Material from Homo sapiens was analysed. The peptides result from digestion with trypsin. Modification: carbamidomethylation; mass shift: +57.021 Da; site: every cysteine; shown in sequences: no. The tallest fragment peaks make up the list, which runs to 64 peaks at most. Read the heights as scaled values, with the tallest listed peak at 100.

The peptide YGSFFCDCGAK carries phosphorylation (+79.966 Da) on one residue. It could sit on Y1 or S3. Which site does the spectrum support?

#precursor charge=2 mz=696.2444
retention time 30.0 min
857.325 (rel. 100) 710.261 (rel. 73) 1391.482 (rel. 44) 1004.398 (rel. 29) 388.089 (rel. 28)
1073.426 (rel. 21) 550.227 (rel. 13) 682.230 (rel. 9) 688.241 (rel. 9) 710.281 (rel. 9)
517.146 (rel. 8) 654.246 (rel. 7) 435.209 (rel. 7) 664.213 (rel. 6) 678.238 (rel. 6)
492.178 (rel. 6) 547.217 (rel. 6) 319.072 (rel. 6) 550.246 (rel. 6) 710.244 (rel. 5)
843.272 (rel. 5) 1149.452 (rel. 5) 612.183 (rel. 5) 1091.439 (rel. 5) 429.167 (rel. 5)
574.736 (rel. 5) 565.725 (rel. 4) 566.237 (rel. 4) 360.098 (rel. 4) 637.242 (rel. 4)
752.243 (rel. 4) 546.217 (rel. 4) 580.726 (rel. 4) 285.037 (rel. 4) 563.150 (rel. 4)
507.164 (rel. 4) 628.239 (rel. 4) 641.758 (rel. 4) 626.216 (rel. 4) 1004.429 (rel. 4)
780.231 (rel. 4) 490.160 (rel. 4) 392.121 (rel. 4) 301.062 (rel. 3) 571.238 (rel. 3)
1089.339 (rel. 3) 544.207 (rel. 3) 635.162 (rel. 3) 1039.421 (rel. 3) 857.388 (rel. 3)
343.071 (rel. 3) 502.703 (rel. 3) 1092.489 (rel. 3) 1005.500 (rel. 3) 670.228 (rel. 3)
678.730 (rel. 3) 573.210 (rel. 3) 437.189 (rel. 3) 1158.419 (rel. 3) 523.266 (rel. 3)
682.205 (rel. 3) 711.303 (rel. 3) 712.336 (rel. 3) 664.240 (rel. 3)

The residue carrying it is Y1: Y[Phospho]GSFFCDCGAK. Looking at y9++ at 546.217, y10++ at 574.736 and y9 at 1091.439, the match is with Y1, not with S3.

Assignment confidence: 0.99
Annotation: {"b2": 301.062, "a3": 360.098, "b3": 388.089, "y7++": 429.167, "y4": 435.209, "y8++": 502.703, "b4-H2O": 517.146, "y9++": 546.217, "y5": 550.227, "y10-H2O++": 565.725, "y10++": 574.736, "b5-H2O": 664.213, "b5": 682.230, "y6": 710.261, "y7": 857.325, "y8": 1004.398, "y9-H2O": 1073.426, "y9": 1091.439, "p": 1391.482}